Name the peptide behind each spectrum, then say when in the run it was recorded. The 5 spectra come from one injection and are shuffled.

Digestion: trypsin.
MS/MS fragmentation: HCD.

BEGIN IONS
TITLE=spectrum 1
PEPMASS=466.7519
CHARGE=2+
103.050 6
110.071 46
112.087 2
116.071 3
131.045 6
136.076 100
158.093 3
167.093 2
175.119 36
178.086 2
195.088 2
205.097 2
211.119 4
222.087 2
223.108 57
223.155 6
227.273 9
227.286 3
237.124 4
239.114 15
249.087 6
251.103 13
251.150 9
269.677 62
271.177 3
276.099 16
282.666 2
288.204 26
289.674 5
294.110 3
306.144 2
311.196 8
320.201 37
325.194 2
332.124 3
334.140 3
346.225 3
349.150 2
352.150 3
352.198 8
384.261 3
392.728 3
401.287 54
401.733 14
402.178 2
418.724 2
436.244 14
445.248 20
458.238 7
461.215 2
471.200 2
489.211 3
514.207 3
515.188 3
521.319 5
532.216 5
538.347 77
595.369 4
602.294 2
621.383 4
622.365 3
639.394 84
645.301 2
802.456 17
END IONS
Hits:
1. (+43.01)-SYTHIIR (confidence 0.90)
Assignments:
a1: 103.05
imm. H: 110.07
imm. R-NH3: 112.09
b1: 131.05
imm. Y: 136.08
y1-NH3: 158.09
y1: 175.12
internal-TH-CO: 211.12
internal-HI-CO: 223.16
internal-TH: 239.11
internal-HI: 251.15
y4 2+: 269.68
y2-NH3: 271.18
b2-H2O: 276.10
y2: 288.20
b2: 294.11
y5-H2O 2+: 311.20
y5 2+: 320.20
internal-THI: 352.20
y3-NH3: 384.26
y6-H2O 2+: 392.73
y3: 401.29
y6 2+: 401.73
internal-YTH: 402.18
precursor-NH3 2+: 458.24
b4-H2O: 514.21
y4-NH3: 521.32
b4: 532.22
y4: 538.35
y5-H2O: 621.38
y5-NH3: 622.37
y5: 639.39
b5: 645.30
y6: 802.46
Retention time: 22.8 min

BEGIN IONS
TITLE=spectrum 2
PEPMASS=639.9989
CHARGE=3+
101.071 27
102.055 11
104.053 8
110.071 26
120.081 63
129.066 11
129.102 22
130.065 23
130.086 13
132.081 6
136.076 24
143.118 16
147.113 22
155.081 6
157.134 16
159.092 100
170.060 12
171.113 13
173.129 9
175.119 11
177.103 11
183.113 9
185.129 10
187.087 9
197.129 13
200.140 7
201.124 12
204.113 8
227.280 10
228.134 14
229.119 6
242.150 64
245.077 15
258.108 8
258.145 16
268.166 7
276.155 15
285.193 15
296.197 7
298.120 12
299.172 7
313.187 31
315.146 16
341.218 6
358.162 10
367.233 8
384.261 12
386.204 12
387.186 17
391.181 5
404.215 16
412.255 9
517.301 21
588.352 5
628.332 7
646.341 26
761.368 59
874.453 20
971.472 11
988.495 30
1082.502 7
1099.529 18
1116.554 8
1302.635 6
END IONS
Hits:
1. AGLAVGFWQNLDELQEK (confidence 0.99)
Assignments:
a2: 101.07
imm. E: 102.06
imm. F: 120.08
b2: 129.07
y1-H2O: 129.10
y1-NH3: 130.09
internal-GL-CO: 143.12
y1: 147.11
internal-LA-CO: 157.13
imm. W: 159.09
internal-GL: 171.11
internal-LA: 185.13
internal-NL-CO: 200.14
internal-LD-CO: 201.12
internal-NL: 228.13
internal-LD: 229.12
b3: 242.15
internal-DE: 245.08
internal-QE: 258.11
y2-H2O: 258.15
y2: 276.16
a4: 285.19
b4: 313.19
internal-WQ: 315.15
internal-GLAV: 341.22
internal-LDE: 358.16
a5: 384.26
y3-H2O: 386.20
y3-NH3: 387.19
y3: 404.22
b5: 412.26
y4: 517.30
y5-H2O: 628.33
y5: 646.34
y6: 761.37
y7: 874.45
y8-NH3: 971.47
y8: 988.50
y9-NH3: 1099.53
y9: 1116.55
y10: 1302.64
Retention time: 71.6 min

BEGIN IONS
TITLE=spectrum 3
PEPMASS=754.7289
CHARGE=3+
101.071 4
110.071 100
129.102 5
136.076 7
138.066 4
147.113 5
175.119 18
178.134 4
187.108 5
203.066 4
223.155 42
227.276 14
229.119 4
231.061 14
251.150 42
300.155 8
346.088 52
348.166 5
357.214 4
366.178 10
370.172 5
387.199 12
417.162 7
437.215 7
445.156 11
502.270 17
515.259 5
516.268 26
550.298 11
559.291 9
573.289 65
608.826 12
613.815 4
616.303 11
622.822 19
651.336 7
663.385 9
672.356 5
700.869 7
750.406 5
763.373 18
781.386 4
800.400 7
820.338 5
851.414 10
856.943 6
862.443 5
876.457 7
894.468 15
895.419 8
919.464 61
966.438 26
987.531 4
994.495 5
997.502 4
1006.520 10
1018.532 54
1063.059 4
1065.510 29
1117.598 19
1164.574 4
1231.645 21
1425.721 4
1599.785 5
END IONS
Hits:
1. HLDALLSSGHNVVGVFTQPDR (confidence 0.99)
Assignments:
imm. Q: 101.07
imm. H: 110.07
y1: 175.12
a2: 223.16
internal-LD: 229.12
b2: 251.15
internal-LDA: 300.16
b3-H2O: 348.17
b3: 366.18
y3-NH3: 370.17
y3: 387.20
b4: 437.22
y4: 515.26
b10 2+: 516.27
b5: 550.30
b11 2+: 573.29
b12-H2O 2+: 613.82
y5: 616.30
b12 2+: 622.82
b6: 663.39
b13 2+: 672.36
b14 2+: 700.87
y6: 763.37
y15 2+: 800.40
y16 2+: 856.94
y7: 862.44
b9-H2O: 876.46
b9: 894.47
y8: 919.46
y19-H2O 2+: 997.50
y19 2+: 1006.52
y9: 1018.53
y20 2+: 1063.06
y10: 1117.60
y11: 1231.65
y13: 1425.72
y15: 1599.79
Retention time: 49.3 min

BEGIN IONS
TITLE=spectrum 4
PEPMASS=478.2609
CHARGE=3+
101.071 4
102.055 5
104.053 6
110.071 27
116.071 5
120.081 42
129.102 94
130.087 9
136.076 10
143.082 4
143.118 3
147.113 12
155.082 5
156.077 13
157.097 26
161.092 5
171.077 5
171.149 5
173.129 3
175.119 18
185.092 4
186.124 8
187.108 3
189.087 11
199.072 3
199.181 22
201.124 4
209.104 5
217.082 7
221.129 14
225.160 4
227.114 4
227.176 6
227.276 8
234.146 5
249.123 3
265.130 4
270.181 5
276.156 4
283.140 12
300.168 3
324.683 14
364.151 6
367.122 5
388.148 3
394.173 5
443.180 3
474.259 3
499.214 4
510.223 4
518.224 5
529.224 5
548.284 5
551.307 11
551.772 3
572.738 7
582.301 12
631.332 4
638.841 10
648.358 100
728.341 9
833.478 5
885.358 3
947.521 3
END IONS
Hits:
1. (+43.01)-ILSENGKPPAAHR (confidence 0.85)
Assignments:
imm. E: 102.06
imm. H: 110.07
a1: 129.10
internal-AA: 143.08
b1: 157.10
internal-LS-CO: 173.13
y1: 175.12
internal-GK: 186.12
internal-SE-CO: 189.09
internal-SE-H2O: 199.07
internal-LS: 201.12
internal-AH: 209.10
internal-SE: 217.08
b2: 270.18
y5 2+: 276.16
internal-NGK: 300.17
y6 2+: 324.68
internal-SENG: 388.15
y9 2+: 474.26
y5: 551.31
y11 2+: 582.30
y6-NH3: 631.33
y12 2+: 638.84
y6: 648.36
y8: 833.48
y9: 947.52
Retention time: 17.5 min

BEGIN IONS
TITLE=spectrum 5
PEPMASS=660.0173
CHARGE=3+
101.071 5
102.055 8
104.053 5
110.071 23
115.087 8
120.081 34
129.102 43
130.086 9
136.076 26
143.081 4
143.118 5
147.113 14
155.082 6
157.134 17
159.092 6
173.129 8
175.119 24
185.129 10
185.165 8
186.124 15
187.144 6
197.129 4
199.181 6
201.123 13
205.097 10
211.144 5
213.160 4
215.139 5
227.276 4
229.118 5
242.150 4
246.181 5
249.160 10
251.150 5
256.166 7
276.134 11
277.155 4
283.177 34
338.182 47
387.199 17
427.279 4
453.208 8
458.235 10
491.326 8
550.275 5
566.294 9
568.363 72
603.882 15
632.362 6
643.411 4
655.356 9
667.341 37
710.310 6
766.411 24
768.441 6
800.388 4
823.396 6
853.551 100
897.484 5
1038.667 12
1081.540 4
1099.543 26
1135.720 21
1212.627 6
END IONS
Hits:
1. YLIHQLESDIVTIDYR (confidence 0.99)
Assignments:
imm. Q: 101.07
imm. E: 102.06
imm. H: 110.07
imm. Y: 136.08
y1: 175.12
a2: 249.16
b2: 277.16
y2: 338.18
y3: 453.21
b9 2+: 550.28
y4: 566.29
b5: 655.36
y5: 667.34
y6: 766.41
b6: 768.44
b7: 897.48
b9: 1099.54
b10: 1212.63
Retention time: 58.7 min